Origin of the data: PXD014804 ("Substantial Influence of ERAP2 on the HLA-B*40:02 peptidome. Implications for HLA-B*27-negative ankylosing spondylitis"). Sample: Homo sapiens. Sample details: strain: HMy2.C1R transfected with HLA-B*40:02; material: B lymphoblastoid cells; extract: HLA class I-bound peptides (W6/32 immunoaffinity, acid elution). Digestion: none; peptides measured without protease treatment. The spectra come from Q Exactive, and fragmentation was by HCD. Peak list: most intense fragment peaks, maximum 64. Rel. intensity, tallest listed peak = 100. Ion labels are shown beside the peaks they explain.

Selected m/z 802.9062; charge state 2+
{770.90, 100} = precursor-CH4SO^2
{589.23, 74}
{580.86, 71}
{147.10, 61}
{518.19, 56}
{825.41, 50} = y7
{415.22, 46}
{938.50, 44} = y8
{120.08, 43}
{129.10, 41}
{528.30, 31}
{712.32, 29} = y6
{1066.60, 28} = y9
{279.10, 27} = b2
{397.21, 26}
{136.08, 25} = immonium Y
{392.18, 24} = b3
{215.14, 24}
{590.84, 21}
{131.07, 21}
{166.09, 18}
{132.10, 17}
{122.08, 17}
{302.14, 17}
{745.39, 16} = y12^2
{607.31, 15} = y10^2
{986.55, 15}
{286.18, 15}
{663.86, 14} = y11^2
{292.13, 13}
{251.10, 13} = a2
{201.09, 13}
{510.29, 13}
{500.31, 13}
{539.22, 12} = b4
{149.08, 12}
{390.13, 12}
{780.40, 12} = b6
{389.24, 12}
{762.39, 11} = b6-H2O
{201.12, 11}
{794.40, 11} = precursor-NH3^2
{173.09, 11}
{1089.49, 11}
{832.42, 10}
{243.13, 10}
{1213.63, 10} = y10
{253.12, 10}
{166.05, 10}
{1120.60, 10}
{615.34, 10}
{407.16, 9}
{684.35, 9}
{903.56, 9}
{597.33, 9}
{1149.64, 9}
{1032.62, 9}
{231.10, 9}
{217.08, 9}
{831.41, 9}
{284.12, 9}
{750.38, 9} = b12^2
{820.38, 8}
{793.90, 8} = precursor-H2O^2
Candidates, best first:
  DYLM(ox)KILTERGYS (0.99)
Formula: C71H113N17O23S | Theoretical neutral mass: 1603.7916 Da | Mass error: +3.9 ppm | Bonds covered: 8 of 12 | Stretches of unproven order: T8-Y12